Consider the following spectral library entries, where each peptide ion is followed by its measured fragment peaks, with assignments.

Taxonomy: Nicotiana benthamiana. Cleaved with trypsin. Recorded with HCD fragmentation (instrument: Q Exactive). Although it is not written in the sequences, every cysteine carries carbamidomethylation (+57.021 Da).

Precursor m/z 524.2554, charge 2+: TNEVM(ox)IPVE
167.055 : 163
168.054 : 92
169.052 : 128
169.133 : 999
173.127 : 87
175.119 : 274
183.149 : 90
187.144 : 188
197.128 : 930
199.180 : 127
201.123 : 149
211.144 : 107
215.138 : 432
216.098 : 189 = b2+
219.149 : 197
229.117 : 126 = y2-H2O+
233.131 : 125
244.092 : 125
244.164 : 221
247.108 : 98
247.129 : 229 = y2+
260.197 : 210
283.143 : 234
296.126 : 109
300.060 : 153
301.059 : 420
302.059 : 460
303.056 : 307
339.203 : 123
344.181 : 687 = y3+
345.141 : 209 = b3+
348.972 : 113
358.142 : 125 = int EVM(ox)-H2O
360.195 : 95 = int VM(ox)I
375.226 : 109
376.151 : 96 = int EVM(ox)
376.223 : 100
392.182 : 90
418.035 : 89
419.037 : 90
420.032 : 113
444.208 : 260 = b4+
474.292 : 97
535.300 : 132
573.234 : 142 = b5-H2O+
574.221 : 241 = b5-NH3+
586.355 : 660
591.243 : 633 = b5+
605.265 : 105
623.307 : 92
635.351 : 211
640.331 : 236 = b6-CH4SO+
676.333 : 130 = a6+
686.316 : 88 = b6-H2O+
687.299 : 163 = b6-NH3+
695.277 : 138
704.325 : 604 = b6+
738.396 : 182
756.419 : 88
759.393 : 115
763.408 : 91
803.432 : 268
832.495 : 107
885.473 : 138
How sure: very high